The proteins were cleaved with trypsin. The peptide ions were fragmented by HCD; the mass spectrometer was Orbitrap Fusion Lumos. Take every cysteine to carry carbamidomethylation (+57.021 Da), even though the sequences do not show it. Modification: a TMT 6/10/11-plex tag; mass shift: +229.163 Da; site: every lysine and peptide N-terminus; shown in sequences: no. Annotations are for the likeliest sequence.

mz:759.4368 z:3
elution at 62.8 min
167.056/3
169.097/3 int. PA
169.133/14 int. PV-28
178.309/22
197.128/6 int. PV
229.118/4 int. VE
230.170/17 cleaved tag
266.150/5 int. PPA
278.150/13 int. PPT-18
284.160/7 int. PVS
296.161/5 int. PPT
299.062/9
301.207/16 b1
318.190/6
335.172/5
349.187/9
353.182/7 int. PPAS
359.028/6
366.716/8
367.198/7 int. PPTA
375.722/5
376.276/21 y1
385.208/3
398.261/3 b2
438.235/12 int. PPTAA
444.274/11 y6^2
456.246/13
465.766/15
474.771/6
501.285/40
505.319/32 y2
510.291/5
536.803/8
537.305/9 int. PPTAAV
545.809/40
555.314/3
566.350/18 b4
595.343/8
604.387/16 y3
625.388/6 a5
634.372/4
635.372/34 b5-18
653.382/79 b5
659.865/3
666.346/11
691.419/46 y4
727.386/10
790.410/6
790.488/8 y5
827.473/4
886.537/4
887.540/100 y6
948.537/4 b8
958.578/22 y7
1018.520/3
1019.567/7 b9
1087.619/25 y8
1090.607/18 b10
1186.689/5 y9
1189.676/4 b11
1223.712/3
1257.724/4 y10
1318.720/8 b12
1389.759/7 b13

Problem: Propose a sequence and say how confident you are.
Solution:
1. APPASPPTAAVEAPVSVEK | very high

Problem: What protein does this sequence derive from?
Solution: Dihydrolipoyllysine-residue acetyltransferase component 5 of pyruvate dehydrogenase complex, chloroplastic (EMB3003, Q9C8P0), residues 138 to 156 (other genes whose proteins hold it: 1).

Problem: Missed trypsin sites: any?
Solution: No site was missed.

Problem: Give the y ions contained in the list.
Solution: y1, y2, y3, y4, y5, y6, y7, y8, y9 and y10.

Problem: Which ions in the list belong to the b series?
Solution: b1, b2, b4, b5, b8, b9, b10, b11, b12 and b13.